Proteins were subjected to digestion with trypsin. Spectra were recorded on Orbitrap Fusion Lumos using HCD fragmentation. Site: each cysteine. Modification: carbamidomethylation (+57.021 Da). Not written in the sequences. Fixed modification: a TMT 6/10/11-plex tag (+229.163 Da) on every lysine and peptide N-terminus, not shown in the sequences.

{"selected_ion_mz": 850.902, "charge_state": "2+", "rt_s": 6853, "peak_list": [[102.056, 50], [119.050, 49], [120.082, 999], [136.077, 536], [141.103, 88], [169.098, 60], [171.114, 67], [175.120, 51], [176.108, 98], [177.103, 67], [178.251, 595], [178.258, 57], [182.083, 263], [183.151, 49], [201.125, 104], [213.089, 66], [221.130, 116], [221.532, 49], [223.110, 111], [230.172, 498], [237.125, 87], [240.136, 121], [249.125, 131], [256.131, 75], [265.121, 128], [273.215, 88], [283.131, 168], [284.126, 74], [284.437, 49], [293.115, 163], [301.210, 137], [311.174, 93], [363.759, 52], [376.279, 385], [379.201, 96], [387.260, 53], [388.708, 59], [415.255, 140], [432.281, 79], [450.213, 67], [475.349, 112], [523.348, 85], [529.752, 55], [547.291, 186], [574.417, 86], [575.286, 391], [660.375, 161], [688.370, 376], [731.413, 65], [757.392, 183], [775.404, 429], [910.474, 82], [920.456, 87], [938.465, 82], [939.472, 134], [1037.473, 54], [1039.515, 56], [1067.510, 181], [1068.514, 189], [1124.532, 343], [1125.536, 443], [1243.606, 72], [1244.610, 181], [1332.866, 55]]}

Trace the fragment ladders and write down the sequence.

The uncharged mass of the precursor at m/z 850.902 (2+) is 1699.789 Da.

b ladder from the N-terminus, baseline proton = 1.007:
b1 301.210: +300.203 = A with the terminal +229.16
b2 415.255: +114.045 = N
b3 575.286: +160.031 = C(+57.02)
b4 688.370: +113.084 = L/I
b5 775.404: +87.034 = S
b6 938.465: +163.061 = Y
b7 1067.510: +129.045 = E
b8 1124.532: +57.022 = G
Last b ion to whole peptide (MH+, less water): 558.25 = unidentified residues

Putting the steps together: ANCLSYEG[gap 558.25]. This is not a full sequence. L stands for leucine or isoleucine, which have the same mass.

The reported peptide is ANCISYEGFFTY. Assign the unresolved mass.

FFTY accounts for the 558.25 gap (calc. 558.248).
The whole peptide comes to 1699.775 Da, against 1699.789 measured.

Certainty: confident
Annotation: 120.082 -> imm. F, 136.077 -> imm. Y, 230.172 -> intact tag, 1125.536 -> b8 M+1, 775.404 -> b5, 575.286 -> b3, 688.370 -> b4, 1124.532 -> b8, 182.083 -> y1, 1068.514 -> b7 M+1, 547.291 -> a3, 757.392 -> b5-H2O, 1067.510 -> b7, 283.131 -> y2, 293.115 -> YE internal, 660.375 -> a4, 415.255 -> b2, 301.210 -> b1, 249.125 -> FT internal, 265.121 -> y2-H2O, 221.130 -> FT-CO internal, 201.125 -> IS internal, 273.215 -> a1, 920.456 -> b6-H2O, 910.474 -> a6, 938.465 -> b6, 1039.515 -> a7, 387.260 -> a2, 102.056 -> imm. E